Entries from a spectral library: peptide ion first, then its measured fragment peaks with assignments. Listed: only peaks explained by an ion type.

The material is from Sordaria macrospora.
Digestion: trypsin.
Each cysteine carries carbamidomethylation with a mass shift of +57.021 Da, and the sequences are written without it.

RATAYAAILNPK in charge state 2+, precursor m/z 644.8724
101.11	2	K immonium
129.10	14	y1-18
130.09	4	y1-17
136.08	2	Y immonium
145.10	8	AT-28 internal
147.11	16	y1
155.08	9	AT-18 internal
173.09	3	AT internal
226.16	15	y2-18
228.13	2	LN internal
244.17	84	y2
306.14	1	AYA internal
341.18	16	y3-17
353.19	5	b7^2+
358.21	16	y3
409.73	4	b8^2+
454.26	4	y4-17
471.29	6	y4
563.30	1	b5
606.33	1	a6
634.33	7	b6
636.35	8	parent-17^2+
677.37	2	a7
705.37	35	b7
790.46	16	a8
818.45	39	b8
903.54	22	a9
931.54	41	b9
1017.58	21	a10
1028.55	7	b10-17
1045.58	100	b10
Est. probability: 0.99

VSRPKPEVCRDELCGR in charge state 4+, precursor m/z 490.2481
159.11	1	a2
175.12	2	y1
199.11	2	PE-28 internal
226.15	4	PK internal
227.10	3	PE internal
232.14	2	y2
244.14	1	SR internal
343.21	4	b3
392.17	5	y3
469.29	10	SRPK internal
505.26	3	y4
568.36	13	b5
620.30	8	y15^3+
638.28	2	y10-18^2+
687.30	1	y11-17^2+
1065.45	9	y8
1164.52	24	y9
1293.56	23	y10
1372.60	3	y11-18
1390.62	45	y11
1453.72	3	b12
1615.77	7	y13
1858.90	39	y15
1957.96	100	parent
Est. probability: 0.99